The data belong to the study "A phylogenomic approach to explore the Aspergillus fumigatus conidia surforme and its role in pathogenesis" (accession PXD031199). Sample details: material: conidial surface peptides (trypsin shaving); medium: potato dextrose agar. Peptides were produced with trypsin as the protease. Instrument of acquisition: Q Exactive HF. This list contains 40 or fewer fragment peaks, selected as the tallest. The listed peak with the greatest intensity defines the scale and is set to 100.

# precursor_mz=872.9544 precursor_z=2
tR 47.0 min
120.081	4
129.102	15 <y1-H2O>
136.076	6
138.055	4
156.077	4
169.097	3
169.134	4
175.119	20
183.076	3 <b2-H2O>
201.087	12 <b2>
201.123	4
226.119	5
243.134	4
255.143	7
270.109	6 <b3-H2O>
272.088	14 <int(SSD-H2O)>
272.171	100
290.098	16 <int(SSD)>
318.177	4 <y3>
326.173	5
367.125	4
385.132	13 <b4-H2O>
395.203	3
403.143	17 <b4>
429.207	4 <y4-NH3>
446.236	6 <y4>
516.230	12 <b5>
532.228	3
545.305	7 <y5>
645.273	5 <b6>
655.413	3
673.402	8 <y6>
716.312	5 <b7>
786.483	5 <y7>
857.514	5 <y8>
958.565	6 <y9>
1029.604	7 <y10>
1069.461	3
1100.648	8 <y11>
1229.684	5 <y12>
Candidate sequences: {"(ac)-ASSDLEAATALKVQGNK": "99%"}
Modifications: acetylation on the N-terminus
Explained intensity: 49%
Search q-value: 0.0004
Observed mass: 1743.894 Da
Order not shown by the fragments: A1-S2, S3-D4, G15-K17